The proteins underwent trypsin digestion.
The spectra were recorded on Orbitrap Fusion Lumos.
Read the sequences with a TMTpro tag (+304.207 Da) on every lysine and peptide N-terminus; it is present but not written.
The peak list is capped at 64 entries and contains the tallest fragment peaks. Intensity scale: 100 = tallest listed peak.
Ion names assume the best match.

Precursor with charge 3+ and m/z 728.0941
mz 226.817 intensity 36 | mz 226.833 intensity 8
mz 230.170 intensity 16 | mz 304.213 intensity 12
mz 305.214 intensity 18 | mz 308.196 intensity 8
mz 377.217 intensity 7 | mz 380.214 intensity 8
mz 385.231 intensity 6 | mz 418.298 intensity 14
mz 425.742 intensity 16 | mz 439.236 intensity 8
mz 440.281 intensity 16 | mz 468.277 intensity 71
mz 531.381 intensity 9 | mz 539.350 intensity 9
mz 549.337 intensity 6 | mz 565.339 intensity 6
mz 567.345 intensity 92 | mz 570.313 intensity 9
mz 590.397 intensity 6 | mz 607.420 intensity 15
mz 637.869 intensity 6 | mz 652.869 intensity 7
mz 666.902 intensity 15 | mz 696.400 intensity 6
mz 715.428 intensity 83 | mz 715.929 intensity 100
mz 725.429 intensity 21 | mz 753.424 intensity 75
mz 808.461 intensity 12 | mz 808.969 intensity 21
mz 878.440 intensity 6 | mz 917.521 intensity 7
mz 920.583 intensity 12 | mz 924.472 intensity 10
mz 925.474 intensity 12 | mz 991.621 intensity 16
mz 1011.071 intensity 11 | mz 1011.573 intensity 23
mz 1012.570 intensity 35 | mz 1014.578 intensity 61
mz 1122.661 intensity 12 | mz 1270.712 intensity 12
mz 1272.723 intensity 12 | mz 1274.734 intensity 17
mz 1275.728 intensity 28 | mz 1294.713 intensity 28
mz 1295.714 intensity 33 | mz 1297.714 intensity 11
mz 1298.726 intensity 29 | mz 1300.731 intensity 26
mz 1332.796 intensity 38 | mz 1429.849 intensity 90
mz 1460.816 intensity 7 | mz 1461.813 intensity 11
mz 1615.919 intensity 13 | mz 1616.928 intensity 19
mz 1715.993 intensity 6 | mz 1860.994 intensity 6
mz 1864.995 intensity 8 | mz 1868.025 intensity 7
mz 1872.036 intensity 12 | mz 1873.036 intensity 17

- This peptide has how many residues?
  13 amino acid residues.

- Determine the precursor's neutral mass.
  Result 2181.260 Da; calc: (m/z − 1.00728) × 3.

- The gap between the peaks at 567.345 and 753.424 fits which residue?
  The residue mass of tryptophan (W) is 186.079, which matches the gap of 186.079.

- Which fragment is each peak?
  y2 +KR 607.42, y2^2 304.21, y5 +AIE 920.58, y6 +A 991.62, y7 +M 1122.66, y9 +PL 1332.80, y9^2 666.90, y10 +P 1429.85, y10^2 715.43, y11 +W 1615.92, y11^2 808.46, b1 +Y 468.28, b2 +V 567.35, b3 +W 753.42, y2-NH3 590.40, b2-H2O 549.34, a1 440.28, a2 539.35, a3 725.43, PPL internal 308.20, PPLM internal 439.24, tag ion 305.21, y10^2 M+1 715.93, y11^2 M+1 808.97, y11 M+1 1616.93

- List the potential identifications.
  YVWPPLMAAIEKR (99%)